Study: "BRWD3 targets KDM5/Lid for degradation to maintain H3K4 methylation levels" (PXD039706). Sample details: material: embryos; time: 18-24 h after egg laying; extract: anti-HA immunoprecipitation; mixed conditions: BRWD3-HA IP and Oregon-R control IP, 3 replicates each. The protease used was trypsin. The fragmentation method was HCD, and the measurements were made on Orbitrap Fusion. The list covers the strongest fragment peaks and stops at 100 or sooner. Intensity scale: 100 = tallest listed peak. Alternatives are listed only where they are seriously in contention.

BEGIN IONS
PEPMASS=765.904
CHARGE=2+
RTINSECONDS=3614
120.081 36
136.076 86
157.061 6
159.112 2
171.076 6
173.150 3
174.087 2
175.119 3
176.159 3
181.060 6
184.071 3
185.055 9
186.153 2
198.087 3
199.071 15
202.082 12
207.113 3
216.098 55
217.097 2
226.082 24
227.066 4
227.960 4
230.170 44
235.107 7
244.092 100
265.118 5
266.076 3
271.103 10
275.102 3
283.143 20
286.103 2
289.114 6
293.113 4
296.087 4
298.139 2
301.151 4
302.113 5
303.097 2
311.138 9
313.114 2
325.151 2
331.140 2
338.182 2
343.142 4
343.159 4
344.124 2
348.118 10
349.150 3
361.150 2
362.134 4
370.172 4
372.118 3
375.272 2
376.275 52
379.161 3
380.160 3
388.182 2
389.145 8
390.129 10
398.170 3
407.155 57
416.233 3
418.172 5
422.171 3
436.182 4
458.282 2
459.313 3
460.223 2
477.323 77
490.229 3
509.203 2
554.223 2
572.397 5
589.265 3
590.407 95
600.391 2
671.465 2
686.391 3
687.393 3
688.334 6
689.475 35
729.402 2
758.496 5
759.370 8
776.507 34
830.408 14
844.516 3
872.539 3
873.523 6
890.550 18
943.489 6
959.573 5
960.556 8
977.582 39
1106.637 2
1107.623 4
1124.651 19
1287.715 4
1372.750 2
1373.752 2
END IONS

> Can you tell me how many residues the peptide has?
The peptide is 11 residues long.

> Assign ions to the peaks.
376.275,y_1+ +K(tmt)
477.323,y_2+ +T
590.407,y_3+ +L
689.475,y_4+ +V
776.507,y_5+ +S
890.550,y_6+ +N
977.582,y_7+ +S
1124.651,y_8+ +F
1287.715,y_9+ +Y
244.092,b_2+ +NE
407.155,b_3+ +Y
554.223,b_4+ +F
459.313,y_2-H2O+
572.397,y_3-H2O+
671.465,y_4-H2O+
758.496,y_5-H2O+
872.539,y_6-H2O+
873.523,y_6-NH3+
959.573,y_7-H2O+
960.556,y_7-NH3+
1106.637,y_8-H2O+
1107.623,y_8-NH3+
226.082,b_2-H2O+
227.066,b_2-NH3+
389.145,b_3-H2O+
390.129,b_3-NH3+
216.098,a_2+
379.161,a_3+
174.087,internal SN-CO
184.071,internal SN-H2O
202.082,internal SN
207.113,internal FS-CO
217.097,internal FS-H2O
235.107,internal FS
265.118,internal EY-CO
271.103,internal SNS-H2O
275.102,internal EY-H2O
283.143,internal YF-CO
289.114,internal SNS
293.113,internal EY
301.151,internal NSV
311.138,internal YF
331.140,internal FSN-H2O
349.150,internal FSN
380.160,internal YFS-H2O
388.182,internal SNSV
398.170,internal YFS
436.182,internal FSNS
120.081,imm(F)
136.076,imm(Y)
230.170,tag ion

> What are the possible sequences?
#1 NEYFSNSVLTK(tmt) (0.99)

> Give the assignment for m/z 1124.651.
mz=1124.651; ion=y_8+; description=the last 8 residues (FSNSVLTK), charge 1+

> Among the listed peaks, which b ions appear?
b2, b3 and b4.

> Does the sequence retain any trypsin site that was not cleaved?
Count: 0.